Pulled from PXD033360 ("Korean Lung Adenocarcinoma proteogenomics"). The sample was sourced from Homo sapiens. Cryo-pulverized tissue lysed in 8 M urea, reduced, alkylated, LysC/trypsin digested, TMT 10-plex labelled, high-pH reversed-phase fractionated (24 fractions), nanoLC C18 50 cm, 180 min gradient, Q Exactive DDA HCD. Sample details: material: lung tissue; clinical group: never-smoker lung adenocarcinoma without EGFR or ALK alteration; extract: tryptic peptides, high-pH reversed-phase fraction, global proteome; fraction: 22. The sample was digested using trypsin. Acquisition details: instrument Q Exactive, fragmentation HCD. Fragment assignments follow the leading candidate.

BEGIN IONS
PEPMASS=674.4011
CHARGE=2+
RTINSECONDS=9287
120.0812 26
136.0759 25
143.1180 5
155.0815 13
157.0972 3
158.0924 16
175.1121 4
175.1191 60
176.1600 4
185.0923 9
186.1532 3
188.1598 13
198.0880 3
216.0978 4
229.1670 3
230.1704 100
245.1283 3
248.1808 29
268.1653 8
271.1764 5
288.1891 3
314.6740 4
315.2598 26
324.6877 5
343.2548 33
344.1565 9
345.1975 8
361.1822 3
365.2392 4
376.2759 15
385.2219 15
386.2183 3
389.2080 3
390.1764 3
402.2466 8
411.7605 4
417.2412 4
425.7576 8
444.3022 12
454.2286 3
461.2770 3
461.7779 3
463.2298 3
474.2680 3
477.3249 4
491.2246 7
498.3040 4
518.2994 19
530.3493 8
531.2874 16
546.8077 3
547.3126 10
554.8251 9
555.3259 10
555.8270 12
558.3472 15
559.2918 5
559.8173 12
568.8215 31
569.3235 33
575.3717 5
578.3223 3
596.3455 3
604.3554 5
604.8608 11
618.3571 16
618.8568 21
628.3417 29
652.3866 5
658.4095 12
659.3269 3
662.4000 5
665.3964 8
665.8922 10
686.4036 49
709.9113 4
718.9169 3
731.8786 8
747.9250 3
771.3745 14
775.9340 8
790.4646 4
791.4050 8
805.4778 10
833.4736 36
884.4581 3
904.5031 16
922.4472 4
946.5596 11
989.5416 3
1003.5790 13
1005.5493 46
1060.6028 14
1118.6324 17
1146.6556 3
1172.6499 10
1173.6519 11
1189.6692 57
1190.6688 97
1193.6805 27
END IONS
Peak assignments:
- y1 +R, 175.1191
- y4 +GGL, 402.2466
- y6 +FL, 662.4000
- y7 +Q, 790.4646
- y8 +N, 904.5031
- y9 +T, 1005.5493
- b1 +(+229.16)-L, 343.2548
- b2 +T, 444.3022
- b3 +N, 558.3472
- b4 +Q, 686.4036
- b5 +F, 833.4736
- b6 +L, 946.5596
- b7 +G, 1003.5790
- b8 +G, 1060.6028
- y1-17, 158.0924
- y2-17, 271.1764
- y4-17, 385.2219
- y5-17, 498.3040
- a1, 315.2598
- a3, 530.3493
- a4, 658.4095
- a5, 805.4778
- parent-18(2+), 665.3964
- parent-17(2+), 665.8922
- int(TNQ), 344.1565
- int(NQF), 390.1764
- int(TNQF), 491.2246
- immonium F, 120.0812
- whole tag, 230.1704
Suggested sequence: (+229.16)-LTNQFLGGLR
Confidence: near certain
Modified residues: a TMT 6/10/11-plex tag on the N-terminus
Theoretical neutral mass: 1346.7873 Da
Precursor mass error: +0.2 ppm
Intensity explained: 44%
Backbone bonds with an ion: 9 of 9
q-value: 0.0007
Protein: Synaptotagmin-like protein 2 (SYTL2, Q9HCH5)
Location: 872-881
Species: Homo sapiens
Observed mass: 1346.788 Da
Stretches of unproven order: none